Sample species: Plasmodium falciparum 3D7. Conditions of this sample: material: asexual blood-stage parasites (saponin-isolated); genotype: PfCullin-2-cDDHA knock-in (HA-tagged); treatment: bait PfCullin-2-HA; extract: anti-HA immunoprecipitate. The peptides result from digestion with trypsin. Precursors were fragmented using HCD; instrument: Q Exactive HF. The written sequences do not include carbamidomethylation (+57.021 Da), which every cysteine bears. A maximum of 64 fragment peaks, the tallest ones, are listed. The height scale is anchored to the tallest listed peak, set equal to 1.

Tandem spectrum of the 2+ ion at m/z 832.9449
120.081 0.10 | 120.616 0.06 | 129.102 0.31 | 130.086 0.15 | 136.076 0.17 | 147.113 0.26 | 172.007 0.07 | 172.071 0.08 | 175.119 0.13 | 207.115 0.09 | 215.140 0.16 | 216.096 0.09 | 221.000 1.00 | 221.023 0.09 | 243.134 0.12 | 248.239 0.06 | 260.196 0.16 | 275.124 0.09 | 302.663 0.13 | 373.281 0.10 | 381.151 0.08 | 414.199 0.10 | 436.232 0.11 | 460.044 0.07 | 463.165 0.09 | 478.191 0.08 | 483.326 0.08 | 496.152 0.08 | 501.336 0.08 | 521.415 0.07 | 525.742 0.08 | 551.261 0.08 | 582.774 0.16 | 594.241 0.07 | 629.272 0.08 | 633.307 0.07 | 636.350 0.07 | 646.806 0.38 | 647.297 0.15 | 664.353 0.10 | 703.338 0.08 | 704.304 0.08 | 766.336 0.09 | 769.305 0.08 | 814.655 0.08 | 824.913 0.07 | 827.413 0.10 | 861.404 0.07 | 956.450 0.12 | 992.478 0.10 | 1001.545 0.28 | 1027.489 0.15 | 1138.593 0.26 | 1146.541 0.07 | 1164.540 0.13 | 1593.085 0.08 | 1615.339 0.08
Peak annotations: 147.113 -> y1 +K; 260.196 -> y2 +I; 373.281 -> y3 +L; 501.336 -> y4 +Q; 1001.545 -> y8; 1138.593 -> y9 +H; 243.134 -> b2 +IE; 414.199 -> b4 +NG; 664.353 -> b6 +LH; 827.413 -> b7 +Y; 956.450 -> b8 +E; 1027.489 -> b9 +A; 1164.540 -> b10 +H; 582.774 -> b10^2; 646.806 -> b11^2 +Q; 703.338 -> b12^2 +L; 129.102 -> y1-H2O; 130.086 -> y1-NH3; 483.326 -> y4-H2O; 1146.541 -> b10-H2O; 215.140 -> a2; 636.350 -> a6; 172.071 -> internal NG; 136.076 -> immonium Y
Putative peptide: IENGLHYEAHQLIK 99%
PTMs: none | Calculated mass: 1663.8682 Da | Bonds covered: 11 of 13 | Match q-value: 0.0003 | From protein: Uncharacterized protein (PF3D7_1438600, Q8IL82)